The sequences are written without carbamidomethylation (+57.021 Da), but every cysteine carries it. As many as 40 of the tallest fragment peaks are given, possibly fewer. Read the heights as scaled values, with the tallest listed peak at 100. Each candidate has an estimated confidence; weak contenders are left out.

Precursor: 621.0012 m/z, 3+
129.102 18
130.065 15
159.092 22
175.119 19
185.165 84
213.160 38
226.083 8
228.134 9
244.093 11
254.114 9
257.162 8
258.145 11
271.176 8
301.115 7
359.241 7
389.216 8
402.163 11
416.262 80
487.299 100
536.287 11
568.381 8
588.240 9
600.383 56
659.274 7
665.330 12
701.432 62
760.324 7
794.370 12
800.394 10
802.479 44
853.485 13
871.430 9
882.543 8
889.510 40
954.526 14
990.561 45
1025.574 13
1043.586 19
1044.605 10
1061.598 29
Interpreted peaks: 175.119: y1, 359.241: y3, 416.262: y4, 487.299: y5, 600.383: y6, 701.432: y7, 802.479: y8, 889.510: y9, 990.561: y10, 1061.598: y11, 213.160: b2, 800.394: b8, 871.430: b9, 271.176: y2-NH3, 1043.586: y11-H2O, 185.165: a2, 228.134: int LGG, 244.093: int GAD, 301.115: int GGAD, 159.092: immonium W
Proposed peptide: VLGGADTWATSTTLAGAIR
Reliability: very strong, 99%
Alternatives: n/a
Modified residues: none; Calculated mass: 1859.9741 Da; Mass error: +4.1 ppm; Bonds covered: 11 of 18; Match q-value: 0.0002; Species: Anaerostipes caccae; Neutral mass: 1859.982 Da

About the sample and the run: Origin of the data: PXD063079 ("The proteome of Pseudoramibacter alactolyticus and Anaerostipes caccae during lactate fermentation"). Organisms in this study: Anaerostipes caccae and Pseudoramibacter alactolyticus. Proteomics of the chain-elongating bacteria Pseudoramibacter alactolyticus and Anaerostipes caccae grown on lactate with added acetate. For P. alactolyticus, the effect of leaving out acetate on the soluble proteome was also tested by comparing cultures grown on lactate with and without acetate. Sample details: material: cells; time: mid-exponential phase. Protease for the digest: trypsin. Precursors were fragmented using HCD; instrument: Q Exactive.